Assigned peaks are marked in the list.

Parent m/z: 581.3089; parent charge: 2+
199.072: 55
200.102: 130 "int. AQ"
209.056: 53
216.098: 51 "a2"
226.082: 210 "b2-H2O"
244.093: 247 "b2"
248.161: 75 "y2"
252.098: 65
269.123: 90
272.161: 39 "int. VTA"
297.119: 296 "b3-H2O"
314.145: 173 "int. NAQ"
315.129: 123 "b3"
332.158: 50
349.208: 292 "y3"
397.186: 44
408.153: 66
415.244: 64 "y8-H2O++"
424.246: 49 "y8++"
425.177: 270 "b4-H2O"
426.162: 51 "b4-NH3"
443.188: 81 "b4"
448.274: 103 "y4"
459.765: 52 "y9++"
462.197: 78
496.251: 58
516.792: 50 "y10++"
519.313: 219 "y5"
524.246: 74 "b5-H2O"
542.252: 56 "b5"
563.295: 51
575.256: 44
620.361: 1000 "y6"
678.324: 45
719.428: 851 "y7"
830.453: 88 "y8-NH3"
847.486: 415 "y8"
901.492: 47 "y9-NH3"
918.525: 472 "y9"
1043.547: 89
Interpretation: ENAQVTAVTTK - almost certain
Molecular formula: C48H84N14O19; Calculated mass: 1160.6037 Da; Error: -0.4 ppm; Source protein: Pre-mRNA-splicing factor spp42 (spp42, O14187); Observed mass: 1160.603 Da

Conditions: Sampled organism(s): Schizosaccharomyces pombe. Sample details: strain: h- cwf28-TAP::KanMX4; genotype: Cwf28 C-terminally TAP-tagged; material: tandem affinity purification eluate from cells; treatment: bait: Cwf28-TAP; medium: YE + 5S, 32 °C; extract: tandem affinity purification, tryptic digest. Protease for the digest: trypsin. The instrument in this experiment was LTQ Orbitrap Elite; ions were fragmented by HCD.